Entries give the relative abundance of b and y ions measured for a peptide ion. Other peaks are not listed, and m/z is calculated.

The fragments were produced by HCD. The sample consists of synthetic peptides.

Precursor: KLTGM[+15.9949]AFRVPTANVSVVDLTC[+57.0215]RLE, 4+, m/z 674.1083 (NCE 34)
148.060 734 y1
242.186 89 b2
261.145 152 y2
289.142 25 y4^2+
339.666 76 y5^2+
343.234 25 b3
396.208 25 y6^2+
417.246 126 y3
461.252 25 b8^2+
468.587 25 b13^3+
501.610 25 b14^3+
510.787 76 b9^2+
530.620 51 b15^3+
559.313 38 b10^2+
577.276 493 y4
609.837 164 b11^2+
618.328 51 b6
645.355 354 b12^2+
678.324 771 y5
702.377 999 b13^2+
706.386 63 b20^3+
751.911 329 b14^2+
765.396 51 b7
784.400 51 y21^3+
791.408 417 y6
795.427 493 b15^2+
811.763 76 b22^3+
844.961 266 b16^2+
906.435 734 y7
952.009 177 b18^2+
1005.503 341 y8
1020.566 51 b9
1104.572 76 y9
1191.604 38 y10

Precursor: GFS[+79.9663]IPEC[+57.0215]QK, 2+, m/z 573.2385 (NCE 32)
147.113 30 y1
205.097 70 b2
275.171 30 y2
331.152 140 y5^2+
372.096 80 b3
435.202 110 y3
564.245 50 y4
661.297 999 y5
774.381 50 y6
941.380 30 y7

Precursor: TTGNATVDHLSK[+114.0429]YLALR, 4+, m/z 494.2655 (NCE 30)
175.119 140 y1
203.103 509 b2
236.666 30 y4^2+
288.203 190 y2
359.240 999 y3
374.167 40 b4
439.266 70 y6^2+
445.204 30 b5
472.324 819 y4
534.298 30 y13^3+
572.313 40 y14^3+
607.854 230 y9^2+
635.388 519 y5
665.367 330 y10^2+
714.902 440 y11^2+
765.425 609 y12^2+
800.944 579 y13^2+
857.965 80 y14^2+
886.476 70 y15^2+
964.557 180 y7
1077.641 90 y8

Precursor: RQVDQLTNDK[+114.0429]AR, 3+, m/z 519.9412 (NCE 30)
175.119 60 y1
244.651 10 y3^2+
246.156 100 y2
250.135 40 b4^2+
285.167 40 b2
302.164 20 y4^2+
314.164 110 b5^2+
359.186 50 y5^2+
370.706 30 b6^2+
384.235 110 b3
409.709 100 y6^2+
421.230 160 b7^2+
466.251 20 y7^2+
488.294 160 y3
499.262 410 b4
603.321 280 y4
627.321 999 b5
717.364 689 y5
740.405 350 b6
818.411 609 y6
841.453 60 b7
931.496 70 y7
955.496 10 b8
1070.522 10 b9

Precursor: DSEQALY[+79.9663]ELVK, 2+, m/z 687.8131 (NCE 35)
147.113 370 y1
203.066 270 b2
246.181 260 y2
332.109 140 b3
359.265 220 y3
422.714 160 y6^2+
488.308 220 y4
531.205 140 b5
731.338 769 y5
844.422 729 y6
915.459 999 y7
1043.517 40 y8

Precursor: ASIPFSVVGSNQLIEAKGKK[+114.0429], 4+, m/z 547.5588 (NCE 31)
131.081 40 y1^2+
159.076 60 b2
261.156 160 y1
272.160 20 b3
323.206 30 y5^2+
369.213 20 b4
389.251 40 y2
444.269 70 y7^2+
446.272 190 y3
500.811 100 y8^2+
564.840 80 y9^2+
574.367 110 y4
603.314 50 b6
621.862 140 y10^2+
639.358 90 y17^3+
645.404 180 y5
665.378 210 y11^2+
693.889 999 y12^2+
702.382 50 b7
743.423 460 y13^2+
774.447 270 y6
792.957 70 y14^2+
836.473 190 y15^2+
887.531 290 y7
910.007 50 y16^2+
1000.615 120 y8
1128.674 30 y9

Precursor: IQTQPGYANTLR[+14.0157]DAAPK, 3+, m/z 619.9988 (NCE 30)
147.113 20 y1
242.150 300 b2
244.166 330 y2
315.203 30 y3
343.198 60 b3
386.240 80 y4
471.256 10 b4
501.267 10 y5
535.801 30 y10^2+
617.333 20 y11^2+
645.844 60 y12^2+
671.383 10 y6
694.370 999 y13^2+
758.399 40 y14^2+
784.468 10 y7
808.923 230 y15^2+
856.442 10 b16^2+
872.952 20 y16^2+
885.515 20 y8
999.558 30 y9
1070.595 40 y10
1290.680 20 y12
1387.733 90 y13

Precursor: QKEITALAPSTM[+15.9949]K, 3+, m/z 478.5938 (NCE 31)
147.113 60 y1
290.144 739 y5^2+
294.148 70 y2
325.663 80 y6^2+
336.190 60 b6^2+
386.203 20 b3
392.732 40 b7^2+
395.196 100 y3
482.228 170 y4
499.287 20 b4
579.281 999 y5
600.335 20 b5
650.318 220 y6
653.358 160 y12^2+
671.372 240 b6
763.402 40 y7
784.456 70 b7
834.439 20 y8
855.493 20 b8

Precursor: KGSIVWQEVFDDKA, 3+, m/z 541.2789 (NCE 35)
186.124 40 b2
218.150 370 y2
243.158 10 b5^2+
273.156 50 b3
298.140 90 y5^2+
333.177 500 y3
336.197 180 b6^2+
347.674 40 y6^2+
386.240 310 b4
400.227 70 b7^2+
448.204 410 y4
464.748 50 b8^2+
485.308 999 b5
595.272 799 y5
671.388 330 b6
694.341 290 y6
799.446 190 b7
823.383 230 y7
928.489 260 b8
951.442 30 y8
1027.557 30 b9

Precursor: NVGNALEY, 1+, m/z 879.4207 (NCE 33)
214.119 589 b2
271.140 230 b3
311.124 70 y2
385.183 270 b4
456.220 999 b5
569.304 220 b6
698.347 60 b7

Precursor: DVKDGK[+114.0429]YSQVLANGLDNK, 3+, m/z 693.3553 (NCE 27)
147.113 40 y1
215.103 130 b2
261.156 180 y2
343.198 30 b3
376.183 100 y3
422.730 50 y8^2+
458.225 80 b4
472.264 30 y9^2+
489.267 30 y4
504.243 50 b8^2+
515.246 40 b5
546.288 200 y5
568.273 130 b9^2+
579.809 60 y11^2+
617.807 210 b10^2+
660.331 460 y6
661.341 90 y12^2+
674.349 100 b11^2+
709.867 40 b12^2+
731.368 889 y7
757.384 110 b6
795.400 20 b14^2+
844.452 999 y8
868.434 60 y15^2+
909.455 30 b16^2+
920.447 120 b7
932.482 140 y16^2+
943.521 410 y9
1007.479 50 b8
1071.579 90 y10
1135.538 90 b9
1158.611 90 y11
1234.606 80 b10